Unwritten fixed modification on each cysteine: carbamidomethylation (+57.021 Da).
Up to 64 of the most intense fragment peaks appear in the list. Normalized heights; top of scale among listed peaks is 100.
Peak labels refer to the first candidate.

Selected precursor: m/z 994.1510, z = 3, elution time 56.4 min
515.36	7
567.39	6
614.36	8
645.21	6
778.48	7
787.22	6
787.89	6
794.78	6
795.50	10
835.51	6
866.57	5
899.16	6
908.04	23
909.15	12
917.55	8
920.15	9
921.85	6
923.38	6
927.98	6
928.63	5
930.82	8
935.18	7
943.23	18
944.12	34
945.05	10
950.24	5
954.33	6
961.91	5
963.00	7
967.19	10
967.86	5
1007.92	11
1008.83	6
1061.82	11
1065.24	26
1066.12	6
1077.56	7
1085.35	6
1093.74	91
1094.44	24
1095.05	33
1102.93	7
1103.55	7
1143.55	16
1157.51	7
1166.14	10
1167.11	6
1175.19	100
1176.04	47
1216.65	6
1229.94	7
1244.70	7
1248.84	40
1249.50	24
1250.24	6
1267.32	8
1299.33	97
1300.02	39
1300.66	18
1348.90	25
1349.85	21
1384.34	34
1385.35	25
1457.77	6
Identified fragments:
y16^2	908.04
b18^2	920.15
y17^2	943.23
b9	967.19
y19^2	1007.92
y20^2	1065.24
b21^2 or y21^2	1093.74
b11	1095.05
y22^2	1175.19
y23^2	1248.84
y24^2	1299.33
y25^2	1348.90
y26^2	1384.34
First choice: NVAVTFYGDGAANQGQVFEAM[Oxidation]NIAAIHR (confidence 0.99)
Mods: oxidation on M21; Bond coverage: 10 of 27; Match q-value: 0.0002; Organism: Trypanosoma cruzi; Precursor neutral mass: 2979.431 Da; Order taken from the database: N1-V2, Y7-G8, G10-A11, N13-F18, E19-R28

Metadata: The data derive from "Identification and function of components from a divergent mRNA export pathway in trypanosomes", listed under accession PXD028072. The specimen is from Trypanosoma cruzi Dm28c. The study looks for protein interactors of the mRNA export factors TcSub2 and TceIF4AIII in Trypanosoma cruzi, to find new parts of the trypanosome mRNA maturation and export machinery. Each bait purification is paired with a wild-type control purification. Conditions of this sample: strain: Dm28c; genotype: wild type. Peptides were produced with trypsin as the protease. What were the spectra measured on? LTQ Orbitrap XL ETD. Fragment m/z values are accurate only to about 0.5.